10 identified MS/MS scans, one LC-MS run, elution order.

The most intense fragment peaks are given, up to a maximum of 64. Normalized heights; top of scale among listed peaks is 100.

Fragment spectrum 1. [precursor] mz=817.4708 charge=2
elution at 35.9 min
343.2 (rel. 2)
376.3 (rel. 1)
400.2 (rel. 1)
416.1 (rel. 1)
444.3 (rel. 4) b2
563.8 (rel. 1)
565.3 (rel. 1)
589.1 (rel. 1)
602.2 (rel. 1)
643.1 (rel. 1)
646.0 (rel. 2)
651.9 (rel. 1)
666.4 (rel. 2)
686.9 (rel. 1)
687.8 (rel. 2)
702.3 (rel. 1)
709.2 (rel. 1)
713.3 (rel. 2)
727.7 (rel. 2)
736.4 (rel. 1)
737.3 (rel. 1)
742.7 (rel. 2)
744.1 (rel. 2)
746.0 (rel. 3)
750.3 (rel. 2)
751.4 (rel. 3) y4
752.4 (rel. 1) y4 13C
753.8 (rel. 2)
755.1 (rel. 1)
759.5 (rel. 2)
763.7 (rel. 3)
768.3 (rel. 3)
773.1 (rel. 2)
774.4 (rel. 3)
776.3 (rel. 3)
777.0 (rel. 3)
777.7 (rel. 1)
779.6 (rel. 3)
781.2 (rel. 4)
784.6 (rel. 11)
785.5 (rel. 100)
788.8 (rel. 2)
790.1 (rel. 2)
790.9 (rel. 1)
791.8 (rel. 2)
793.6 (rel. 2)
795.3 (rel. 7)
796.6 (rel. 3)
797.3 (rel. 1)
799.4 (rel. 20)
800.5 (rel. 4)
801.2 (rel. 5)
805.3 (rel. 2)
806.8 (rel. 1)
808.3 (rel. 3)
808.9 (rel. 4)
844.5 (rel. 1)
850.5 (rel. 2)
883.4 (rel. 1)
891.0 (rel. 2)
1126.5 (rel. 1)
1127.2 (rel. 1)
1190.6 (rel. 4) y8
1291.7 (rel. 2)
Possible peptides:
1. [+229.1629]-LTPATK[+42.0106]M[+15.9949]NNK[+229.1629]	fairly confident, 90%
Elemental formula: C65[13C]8H126N16[15N]2O21S
Theoretical neutral mass: 1632.9275 Da
Error: -0.3 ppm
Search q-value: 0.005
Organism: Homo sapiens

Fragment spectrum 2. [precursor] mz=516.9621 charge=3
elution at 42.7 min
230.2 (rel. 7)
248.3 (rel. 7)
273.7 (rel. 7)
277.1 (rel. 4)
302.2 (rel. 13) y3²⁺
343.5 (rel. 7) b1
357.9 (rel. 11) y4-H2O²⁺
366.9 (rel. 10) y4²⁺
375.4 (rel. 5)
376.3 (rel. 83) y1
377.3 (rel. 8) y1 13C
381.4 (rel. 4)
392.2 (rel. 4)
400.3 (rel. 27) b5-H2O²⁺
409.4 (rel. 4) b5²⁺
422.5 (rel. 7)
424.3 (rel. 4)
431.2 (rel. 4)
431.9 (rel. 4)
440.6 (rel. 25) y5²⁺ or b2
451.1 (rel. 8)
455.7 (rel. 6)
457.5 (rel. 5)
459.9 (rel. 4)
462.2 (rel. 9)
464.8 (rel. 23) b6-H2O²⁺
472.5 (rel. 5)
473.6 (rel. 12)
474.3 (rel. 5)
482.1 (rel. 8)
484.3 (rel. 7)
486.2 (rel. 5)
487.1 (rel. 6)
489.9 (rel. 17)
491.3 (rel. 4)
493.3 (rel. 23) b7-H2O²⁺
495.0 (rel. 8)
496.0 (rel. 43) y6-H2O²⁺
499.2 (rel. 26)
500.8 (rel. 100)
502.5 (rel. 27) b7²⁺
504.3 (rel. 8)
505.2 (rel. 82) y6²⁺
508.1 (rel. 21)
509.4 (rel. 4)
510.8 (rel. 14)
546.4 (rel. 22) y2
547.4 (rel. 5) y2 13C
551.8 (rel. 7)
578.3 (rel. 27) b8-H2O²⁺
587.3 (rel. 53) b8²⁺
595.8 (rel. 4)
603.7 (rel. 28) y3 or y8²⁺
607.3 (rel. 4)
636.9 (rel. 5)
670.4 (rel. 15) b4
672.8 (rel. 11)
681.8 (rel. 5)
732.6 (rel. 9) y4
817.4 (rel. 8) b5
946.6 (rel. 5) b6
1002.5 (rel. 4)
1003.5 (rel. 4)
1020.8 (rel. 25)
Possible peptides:
1. [+229.1629]-LPTEM[+15.9949]EGK[+42.0106]K[+229.1629]	confident, 99%
Elemental formula: C62[13C]8H119N13[15N]2O21S
Theoretical neutral mass: 1547.8635 Da
Error: +0.6 ppm
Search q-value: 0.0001
Organism: Homo sapiens

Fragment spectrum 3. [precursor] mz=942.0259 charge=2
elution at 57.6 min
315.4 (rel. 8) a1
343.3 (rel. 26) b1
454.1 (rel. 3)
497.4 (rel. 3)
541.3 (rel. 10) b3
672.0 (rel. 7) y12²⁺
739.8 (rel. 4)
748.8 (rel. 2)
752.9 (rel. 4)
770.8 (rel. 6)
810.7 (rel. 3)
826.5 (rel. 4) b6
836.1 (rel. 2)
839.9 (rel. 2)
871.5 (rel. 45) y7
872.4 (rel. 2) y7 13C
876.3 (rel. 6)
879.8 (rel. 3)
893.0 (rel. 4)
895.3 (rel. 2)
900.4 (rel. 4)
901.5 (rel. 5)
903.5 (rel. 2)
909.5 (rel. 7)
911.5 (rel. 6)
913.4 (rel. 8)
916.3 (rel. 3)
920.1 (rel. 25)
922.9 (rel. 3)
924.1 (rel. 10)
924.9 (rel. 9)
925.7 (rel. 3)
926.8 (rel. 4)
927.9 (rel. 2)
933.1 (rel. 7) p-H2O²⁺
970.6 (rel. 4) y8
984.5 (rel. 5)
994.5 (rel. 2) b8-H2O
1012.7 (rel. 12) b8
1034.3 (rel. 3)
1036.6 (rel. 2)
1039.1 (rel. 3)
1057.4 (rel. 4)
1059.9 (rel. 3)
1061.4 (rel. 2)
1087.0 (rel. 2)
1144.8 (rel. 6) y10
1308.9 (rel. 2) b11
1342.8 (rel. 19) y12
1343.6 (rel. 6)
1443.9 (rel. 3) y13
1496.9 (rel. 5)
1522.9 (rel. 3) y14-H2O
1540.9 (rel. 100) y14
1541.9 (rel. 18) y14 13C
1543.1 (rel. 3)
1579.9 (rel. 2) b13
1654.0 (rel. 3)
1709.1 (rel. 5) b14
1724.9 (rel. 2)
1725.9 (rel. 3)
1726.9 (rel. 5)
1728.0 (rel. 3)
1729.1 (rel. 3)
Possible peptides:
1. [+229.1629]-LPTPTSSVPAQK[+42.0106]TER	confident, 99%
Elemental formula: C79[13C]4H140N21[15N]O27
Theoretical neutral mass: 1882.0363 Da
Error: +0.5 ppm
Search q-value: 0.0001
Organism: Homo sapiens

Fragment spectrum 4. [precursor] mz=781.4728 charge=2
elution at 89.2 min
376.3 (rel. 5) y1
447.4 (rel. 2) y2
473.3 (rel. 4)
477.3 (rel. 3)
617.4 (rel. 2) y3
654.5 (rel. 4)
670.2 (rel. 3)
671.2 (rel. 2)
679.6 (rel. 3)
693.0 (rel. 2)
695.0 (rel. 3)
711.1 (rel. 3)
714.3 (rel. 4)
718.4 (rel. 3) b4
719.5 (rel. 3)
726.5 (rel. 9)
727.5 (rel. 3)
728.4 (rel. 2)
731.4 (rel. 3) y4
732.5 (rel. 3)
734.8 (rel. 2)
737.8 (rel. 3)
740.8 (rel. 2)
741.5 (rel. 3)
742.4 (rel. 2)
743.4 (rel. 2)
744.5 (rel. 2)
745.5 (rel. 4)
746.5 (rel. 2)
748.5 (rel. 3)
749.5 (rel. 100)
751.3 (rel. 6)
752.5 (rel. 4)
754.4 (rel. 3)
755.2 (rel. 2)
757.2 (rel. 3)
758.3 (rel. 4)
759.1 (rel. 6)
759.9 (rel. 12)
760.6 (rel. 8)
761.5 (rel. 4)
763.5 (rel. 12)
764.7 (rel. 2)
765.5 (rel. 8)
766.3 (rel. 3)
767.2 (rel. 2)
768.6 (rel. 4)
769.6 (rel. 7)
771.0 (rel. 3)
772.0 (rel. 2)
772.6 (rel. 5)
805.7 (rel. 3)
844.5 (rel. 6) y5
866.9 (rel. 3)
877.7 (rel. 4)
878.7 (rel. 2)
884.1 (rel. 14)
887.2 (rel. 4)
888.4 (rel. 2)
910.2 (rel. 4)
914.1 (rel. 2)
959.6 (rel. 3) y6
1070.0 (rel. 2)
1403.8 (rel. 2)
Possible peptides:
1. [+229.1629]-LM[+15.9949]LDLNK[+42.0106]AK[+229.1629]	fairly confident, 90%
Elemental formula: C64[13C]8H126N14[15N]2O19S
Theoretical neutral mass: 1560.9315 Da
Error: -0.3 ppm
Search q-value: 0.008
Organism: Homo sapiens

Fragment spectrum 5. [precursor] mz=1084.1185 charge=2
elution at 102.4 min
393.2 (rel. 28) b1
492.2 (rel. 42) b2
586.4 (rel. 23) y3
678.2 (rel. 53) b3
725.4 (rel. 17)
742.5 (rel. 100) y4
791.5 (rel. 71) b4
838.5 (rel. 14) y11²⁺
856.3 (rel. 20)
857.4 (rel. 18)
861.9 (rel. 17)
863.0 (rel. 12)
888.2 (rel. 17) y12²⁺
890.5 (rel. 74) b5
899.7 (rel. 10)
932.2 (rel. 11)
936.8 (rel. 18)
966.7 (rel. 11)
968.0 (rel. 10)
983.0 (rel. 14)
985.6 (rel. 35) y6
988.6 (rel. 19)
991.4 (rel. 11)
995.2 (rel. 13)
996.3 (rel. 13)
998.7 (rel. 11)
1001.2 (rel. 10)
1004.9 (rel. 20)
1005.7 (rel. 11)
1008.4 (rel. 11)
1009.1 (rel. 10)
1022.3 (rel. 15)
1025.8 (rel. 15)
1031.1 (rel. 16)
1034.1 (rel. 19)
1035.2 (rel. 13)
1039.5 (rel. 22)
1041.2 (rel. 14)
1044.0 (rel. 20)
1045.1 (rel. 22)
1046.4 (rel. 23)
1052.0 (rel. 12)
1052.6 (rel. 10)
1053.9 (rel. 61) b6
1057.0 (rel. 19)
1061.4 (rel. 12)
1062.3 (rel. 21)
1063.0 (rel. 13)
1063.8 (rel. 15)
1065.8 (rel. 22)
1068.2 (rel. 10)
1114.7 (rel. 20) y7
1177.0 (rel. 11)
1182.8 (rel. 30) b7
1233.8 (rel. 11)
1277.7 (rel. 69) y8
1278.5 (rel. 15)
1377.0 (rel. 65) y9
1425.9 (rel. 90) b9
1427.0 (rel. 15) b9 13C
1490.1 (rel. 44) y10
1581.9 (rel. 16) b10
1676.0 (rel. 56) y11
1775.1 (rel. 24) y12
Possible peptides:
1. [+229.1629]-YVWLVYEQDRPLK[+229.1629]	confident, 99%
Elemental formula: C98[13C]8H161N21[15N]2O25
Theoretical neutral mass: 2166.2243 Da
Error: -0.9 ppm
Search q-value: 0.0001
Organism: Homo sapiens

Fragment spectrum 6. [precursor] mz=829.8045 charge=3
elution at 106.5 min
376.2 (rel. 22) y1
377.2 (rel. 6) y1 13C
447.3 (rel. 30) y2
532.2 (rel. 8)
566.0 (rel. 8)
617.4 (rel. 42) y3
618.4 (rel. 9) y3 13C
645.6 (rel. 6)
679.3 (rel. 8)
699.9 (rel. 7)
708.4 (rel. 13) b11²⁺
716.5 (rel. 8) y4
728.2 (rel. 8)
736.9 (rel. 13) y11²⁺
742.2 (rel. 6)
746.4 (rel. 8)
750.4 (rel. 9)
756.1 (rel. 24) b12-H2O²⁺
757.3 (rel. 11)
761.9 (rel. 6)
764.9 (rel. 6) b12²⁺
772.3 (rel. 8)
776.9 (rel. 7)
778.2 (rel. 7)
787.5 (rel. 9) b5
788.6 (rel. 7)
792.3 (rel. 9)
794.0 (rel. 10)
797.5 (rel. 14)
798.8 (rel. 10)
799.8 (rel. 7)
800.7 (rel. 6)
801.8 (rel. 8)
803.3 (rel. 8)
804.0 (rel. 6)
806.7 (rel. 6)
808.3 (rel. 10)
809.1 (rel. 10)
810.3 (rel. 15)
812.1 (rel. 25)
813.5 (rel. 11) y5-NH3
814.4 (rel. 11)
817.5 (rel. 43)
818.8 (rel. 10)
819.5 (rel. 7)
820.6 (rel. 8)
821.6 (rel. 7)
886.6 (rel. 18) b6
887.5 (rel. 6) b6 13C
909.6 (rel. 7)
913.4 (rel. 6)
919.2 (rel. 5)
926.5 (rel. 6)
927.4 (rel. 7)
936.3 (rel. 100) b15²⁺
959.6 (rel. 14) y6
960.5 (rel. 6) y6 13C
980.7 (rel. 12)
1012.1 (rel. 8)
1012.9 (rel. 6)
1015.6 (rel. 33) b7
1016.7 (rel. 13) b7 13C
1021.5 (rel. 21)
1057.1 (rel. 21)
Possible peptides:
1. [+229.1629]-TITLEVEPSDTIENVK[+42.0106]AK[+229.1629]	fairly confident, 90%
Elemental formula: C104[13C]8H189N23[15N]2O37
Theoretical neutral mass: 2486.3885 Da
Error: +1.3 ppm
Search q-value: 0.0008

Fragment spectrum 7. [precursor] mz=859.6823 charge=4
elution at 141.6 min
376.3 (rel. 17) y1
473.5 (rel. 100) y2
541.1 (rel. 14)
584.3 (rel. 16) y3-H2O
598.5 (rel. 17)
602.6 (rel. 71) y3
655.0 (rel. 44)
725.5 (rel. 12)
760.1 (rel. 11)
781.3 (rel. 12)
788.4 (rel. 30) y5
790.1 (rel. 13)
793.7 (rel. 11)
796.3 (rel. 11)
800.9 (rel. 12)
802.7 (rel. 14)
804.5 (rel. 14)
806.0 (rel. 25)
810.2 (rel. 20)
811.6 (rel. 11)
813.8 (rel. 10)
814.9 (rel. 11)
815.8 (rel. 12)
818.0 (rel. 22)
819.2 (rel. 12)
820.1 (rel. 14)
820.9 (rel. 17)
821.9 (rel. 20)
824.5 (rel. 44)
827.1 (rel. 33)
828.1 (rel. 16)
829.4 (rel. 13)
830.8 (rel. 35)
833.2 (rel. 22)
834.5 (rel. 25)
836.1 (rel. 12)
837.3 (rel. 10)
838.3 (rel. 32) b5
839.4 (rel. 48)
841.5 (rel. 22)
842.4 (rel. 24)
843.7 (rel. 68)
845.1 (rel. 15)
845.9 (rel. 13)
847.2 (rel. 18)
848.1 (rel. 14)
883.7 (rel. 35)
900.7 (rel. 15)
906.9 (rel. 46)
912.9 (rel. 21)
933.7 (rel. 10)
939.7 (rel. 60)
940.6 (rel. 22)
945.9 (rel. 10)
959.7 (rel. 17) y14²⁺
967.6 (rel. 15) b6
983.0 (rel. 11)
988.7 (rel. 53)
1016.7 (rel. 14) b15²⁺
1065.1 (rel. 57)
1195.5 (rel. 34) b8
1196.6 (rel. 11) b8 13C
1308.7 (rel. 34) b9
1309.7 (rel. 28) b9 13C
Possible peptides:
1. [+229.1629]-SMFNEELDLPIDDK[+42.0106]LDNQC[+57.0215]VSVEPK[+229.1629]	fairly confident, 90%
Elemental formula: C143[13C]8H241N33[15N]2O51S2
Theoretical neutral mass: 3434.6991 Da
Error: +0.3 ppm
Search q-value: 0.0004
Organism: Homo sapiens

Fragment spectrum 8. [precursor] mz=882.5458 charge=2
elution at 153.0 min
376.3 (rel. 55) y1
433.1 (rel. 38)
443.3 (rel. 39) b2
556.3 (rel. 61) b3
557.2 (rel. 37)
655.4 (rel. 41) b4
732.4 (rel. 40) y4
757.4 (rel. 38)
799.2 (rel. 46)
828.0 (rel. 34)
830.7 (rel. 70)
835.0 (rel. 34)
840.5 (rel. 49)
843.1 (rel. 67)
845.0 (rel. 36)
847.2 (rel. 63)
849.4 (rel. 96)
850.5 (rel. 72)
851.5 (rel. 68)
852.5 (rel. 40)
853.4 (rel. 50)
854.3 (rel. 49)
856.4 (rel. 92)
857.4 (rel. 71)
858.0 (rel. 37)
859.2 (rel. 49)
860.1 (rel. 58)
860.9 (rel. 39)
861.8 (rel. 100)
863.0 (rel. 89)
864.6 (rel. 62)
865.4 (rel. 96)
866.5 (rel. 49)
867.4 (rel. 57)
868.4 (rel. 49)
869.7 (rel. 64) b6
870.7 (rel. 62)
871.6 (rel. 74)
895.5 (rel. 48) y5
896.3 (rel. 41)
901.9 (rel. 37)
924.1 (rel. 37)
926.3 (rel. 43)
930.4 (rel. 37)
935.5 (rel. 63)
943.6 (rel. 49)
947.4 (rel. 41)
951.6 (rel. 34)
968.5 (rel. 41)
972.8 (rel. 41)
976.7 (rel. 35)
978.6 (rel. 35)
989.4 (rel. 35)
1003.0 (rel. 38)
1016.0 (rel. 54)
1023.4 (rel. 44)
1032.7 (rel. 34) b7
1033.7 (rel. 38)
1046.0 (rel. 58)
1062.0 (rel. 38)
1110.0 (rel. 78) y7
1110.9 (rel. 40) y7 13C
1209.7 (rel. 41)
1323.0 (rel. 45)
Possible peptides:
1. [+229.1629]-NVLVTIYWLGK[+229.1629]	confident, 99%
Elemental formula: C80[13C]8H140N16[15N]2O19
Theoretical neutral mass: 1763.0751 Da
Error: +1.1 ppm
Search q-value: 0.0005
Organism: Homo sapiens

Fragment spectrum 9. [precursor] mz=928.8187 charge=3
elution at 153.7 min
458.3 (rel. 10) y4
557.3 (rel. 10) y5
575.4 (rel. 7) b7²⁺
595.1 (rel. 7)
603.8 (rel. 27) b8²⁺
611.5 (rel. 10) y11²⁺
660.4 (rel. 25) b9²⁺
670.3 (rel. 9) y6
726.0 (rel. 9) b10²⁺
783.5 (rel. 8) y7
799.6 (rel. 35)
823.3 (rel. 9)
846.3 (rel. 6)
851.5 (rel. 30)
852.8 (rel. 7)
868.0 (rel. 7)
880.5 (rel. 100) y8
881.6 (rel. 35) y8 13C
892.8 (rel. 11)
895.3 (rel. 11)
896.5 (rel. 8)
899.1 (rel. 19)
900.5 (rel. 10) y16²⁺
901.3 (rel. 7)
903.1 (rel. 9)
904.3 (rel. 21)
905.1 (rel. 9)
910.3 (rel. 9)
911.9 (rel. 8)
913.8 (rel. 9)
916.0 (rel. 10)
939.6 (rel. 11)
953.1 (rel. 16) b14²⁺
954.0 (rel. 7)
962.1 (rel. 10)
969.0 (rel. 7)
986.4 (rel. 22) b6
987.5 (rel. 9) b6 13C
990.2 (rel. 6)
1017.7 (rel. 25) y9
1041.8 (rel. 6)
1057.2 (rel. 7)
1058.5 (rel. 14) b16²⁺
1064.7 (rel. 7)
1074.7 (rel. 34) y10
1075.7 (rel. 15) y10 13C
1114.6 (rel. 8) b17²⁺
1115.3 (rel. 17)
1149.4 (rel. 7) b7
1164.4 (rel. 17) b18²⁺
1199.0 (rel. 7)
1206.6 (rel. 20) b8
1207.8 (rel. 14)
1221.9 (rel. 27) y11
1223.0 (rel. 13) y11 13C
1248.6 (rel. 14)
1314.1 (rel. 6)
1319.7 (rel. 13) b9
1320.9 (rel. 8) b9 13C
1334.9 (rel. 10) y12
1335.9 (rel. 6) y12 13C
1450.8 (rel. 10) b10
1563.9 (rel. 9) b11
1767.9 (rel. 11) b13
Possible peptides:
1. [+229.1629]-DYNNSYYGLMLFGHPLLVSVPR	confident, 99%
Elemental formula: C127[13C]4H195N30[15N]O34S
Theoretical neutral mass: 2783.4308 Da
Error: +1.2 ppm
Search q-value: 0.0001
Organism: Homo sapiens

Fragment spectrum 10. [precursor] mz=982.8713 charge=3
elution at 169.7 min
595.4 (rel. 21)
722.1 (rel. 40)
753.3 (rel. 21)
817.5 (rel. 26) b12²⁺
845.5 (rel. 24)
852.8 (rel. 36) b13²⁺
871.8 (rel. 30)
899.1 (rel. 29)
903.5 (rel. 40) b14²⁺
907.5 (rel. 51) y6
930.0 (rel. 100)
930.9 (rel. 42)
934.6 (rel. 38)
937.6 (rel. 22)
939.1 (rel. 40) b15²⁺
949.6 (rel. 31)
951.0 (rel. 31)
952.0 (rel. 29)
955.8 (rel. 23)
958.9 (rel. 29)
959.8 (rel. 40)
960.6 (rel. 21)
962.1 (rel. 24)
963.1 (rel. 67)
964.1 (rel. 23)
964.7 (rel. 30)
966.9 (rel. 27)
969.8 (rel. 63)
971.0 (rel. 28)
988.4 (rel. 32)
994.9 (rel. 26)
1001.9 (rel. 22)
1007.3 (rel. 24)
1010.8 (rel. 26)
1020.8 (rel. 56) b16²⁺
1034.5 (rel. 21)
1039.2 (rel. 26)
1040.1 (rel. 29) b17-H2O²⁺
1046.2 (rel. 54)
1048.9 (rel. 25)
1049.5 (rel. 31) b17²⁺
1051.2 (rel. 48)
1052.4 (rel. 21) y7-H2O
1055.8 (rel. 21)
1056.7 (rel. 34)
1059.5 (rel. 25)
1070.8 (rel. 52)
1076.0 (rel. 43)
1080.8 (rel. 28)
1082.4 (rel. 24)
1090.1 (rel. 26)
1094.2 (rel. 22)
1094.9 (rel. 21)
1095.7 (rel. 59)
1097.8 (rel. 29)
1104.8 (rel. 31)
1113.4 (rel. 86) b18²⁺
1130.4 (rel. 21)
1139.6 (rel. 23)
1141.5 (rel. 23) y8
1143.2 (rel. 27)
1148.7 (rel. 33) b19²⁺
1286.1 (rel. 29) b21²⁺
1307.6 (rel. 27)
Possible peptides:
1. [+229.1629]-HLPPPLYVLFVQATAYGQAC[+57.0215]DK[+229.1629]	fairly confident, 90%
Elemental formula: C132[13C]8H214N30[15N]2O35S
Theoretical neutral mass: 2945.5879 Da
Error: +1.4 ppm
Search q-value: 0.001
Organism: Homo sapiens

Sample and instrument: Sample source (organism): Homo sapiens. The sample: material: cells; health: high grade serous ovarian cancer; extract: acetyl-lysine peptide enrichment (acetylome); multiplexed conditions: cell line pairs (platinum-sensitive and resistant), carboplatin 8 h, 24 h or vehicle, plus bridge channel. Cleavage enzyme: trypsin. Mass spectrometer Orbitrap Fusion, fragmentation CID. Fragment tolerance: 0.5 m/z.